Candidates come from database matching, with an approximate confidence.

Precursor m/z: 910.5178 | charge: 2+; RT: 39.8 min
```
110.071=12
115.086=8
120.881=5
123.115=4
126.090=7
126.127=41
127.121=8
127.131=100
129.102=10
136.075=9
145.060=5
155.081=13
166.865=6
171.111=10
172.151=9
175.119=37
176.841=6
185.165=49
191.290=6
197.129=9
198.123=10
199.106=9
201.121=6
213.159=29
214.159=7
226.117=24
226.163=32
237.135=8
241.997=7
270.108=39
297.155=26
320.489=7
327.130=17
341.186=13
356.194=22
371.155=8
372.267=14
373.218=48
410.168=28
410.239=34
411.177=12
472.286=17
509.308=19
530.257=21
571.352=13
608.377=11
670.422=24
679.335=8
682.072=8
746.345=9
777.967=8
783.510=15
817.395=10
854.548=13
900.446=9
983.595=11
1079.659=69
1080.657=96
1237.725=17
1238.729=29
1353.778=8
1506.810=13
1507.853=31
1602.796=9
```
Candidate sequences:
  VITPGDGTPQALVVVPTR | 99%
PTMs: none
Molecular formula: C81H138N22O25
Mass error: +0.4 ppm
Matched intensity: 43%
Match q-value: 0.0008
Protein: RNA helicase (KCV87_16470, A0AA45R7Q0)
Residues: 106-123
Organism: Actinosynnema pretiosum
Residues whose order the peaks leave open: V1-I2, P4-D6, G7-T8, P9-Q10, P16-T17
What each peak is: y(1) (175.119) | y(3) (373.218) | y(4) (472.286) | y(5) (571.352) | y(6) (670.422) | y(7) (783.510) | y(8) (854.548) | y(10) (1079.659) | y(12) (1237.725) | y(15) (1506.810) | b(2) (213.159) | y(3)-NH3 (356.194) | a(2) (185.165) | internal PGD (270.108) | internal PQA (297.155) | internal PGDG (327.130) | internal TPGD (371.155) | internal PQAL (410.239) | internal PQALV (509.308) | internal PQALVV (608.377)

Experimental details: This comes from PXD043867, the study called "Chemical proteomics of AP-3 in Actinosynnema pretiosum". Organism: Actinosynnema pretiosum. Sample conditions: strain: ATCC 31280; material: mycelium cell lysate; genotype: wild type; extract: photoaffinity probe pull-down, streptavidin enrichment; tmt mix: dead-YNE control probe (126) and QG-YNE AP-3 probe (127). Proteolysis was carried out with trypsin. The mass spectrometer used was Orbitrap Fusion Lumos, with HCD as the fragmentation method.